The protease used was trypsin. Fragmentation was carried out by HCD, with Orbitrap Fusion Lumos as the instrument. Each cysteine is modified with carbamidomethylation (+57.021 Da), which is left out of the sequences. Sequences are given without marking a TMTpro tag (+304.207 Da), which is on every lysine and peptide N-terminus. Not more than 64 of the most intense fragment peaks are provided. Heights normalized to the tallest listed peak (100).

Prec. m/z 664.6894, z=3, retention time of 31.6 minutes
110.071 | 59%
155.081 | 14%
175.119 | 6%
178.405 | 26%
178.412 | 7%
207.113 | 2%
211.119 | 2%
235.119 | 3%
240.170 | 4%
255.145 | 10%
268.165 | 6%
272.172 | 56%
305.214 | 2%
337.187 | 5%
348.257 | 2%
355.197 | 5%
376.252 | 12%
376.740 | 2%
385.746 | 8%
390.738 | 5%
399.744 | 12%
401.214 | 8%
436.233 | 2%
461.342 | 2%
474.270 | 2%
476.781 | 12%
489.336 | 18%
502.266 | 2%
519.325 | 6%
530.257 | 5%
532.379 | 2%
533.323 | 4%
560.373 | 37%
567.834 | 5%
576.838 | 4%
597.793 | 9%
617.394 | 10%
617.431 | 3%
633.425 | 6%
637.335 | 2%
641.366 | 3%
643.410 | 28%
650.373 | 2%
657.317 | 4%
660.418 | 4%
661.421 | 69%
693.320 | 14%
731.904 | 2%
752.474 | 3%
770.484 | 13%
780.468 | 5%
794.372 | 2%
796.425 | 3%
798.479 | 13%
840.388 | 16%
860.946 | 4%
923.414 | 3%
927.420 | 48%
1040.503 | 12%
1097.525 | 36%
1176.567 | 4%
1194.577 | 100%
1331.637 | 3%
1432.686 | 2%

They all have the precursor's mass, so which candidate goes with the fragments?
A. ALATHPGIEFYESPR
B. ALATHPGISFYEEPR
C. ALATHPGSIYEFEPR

Answer: B, ALATHPGISFYEEPR.

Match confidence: 99%
Labelled peaks: imm. H (110.071); internal PG (155.081); y1 (175.119); internal HP (235.119); y2-NH3 (255.145); internal PGI (268.165); y2 (272.172); whole tag (305.214); a1 (348.257); internal PGIS (355.197); b1 (376.252); b5-H2O^2 (390.738); b5^2 (399.744); y3 (401.214); a2 (461.342); b7^2 (476.781); b2 (489.336); internal PGISF (502.266); y4 (530.257); a3 (532.379); b8^2 (533.323); b3 (560.373); b9-H2O^2 (567.834); b9^2 (576.838); y10^2 (597.793); a4 (633.425); b10-H2O^2 (641.366); b4-H2O (643.410); b10^2 (650.373); y11-H2O^2 (657.317); b4 (661.421); y5 (693.320); b11^2 (731.904); a5 (770.484); b5-H2O (780.468); b12^2 (796.425); b5 (798.479); y6 (840.388); b13^2 (860.946); y7 (927.420); y8 (1040.503); y9 (1097.525); y10-H2O (1176.567); y10 (1194.577); y11 (1331.637); y12 (1432.686)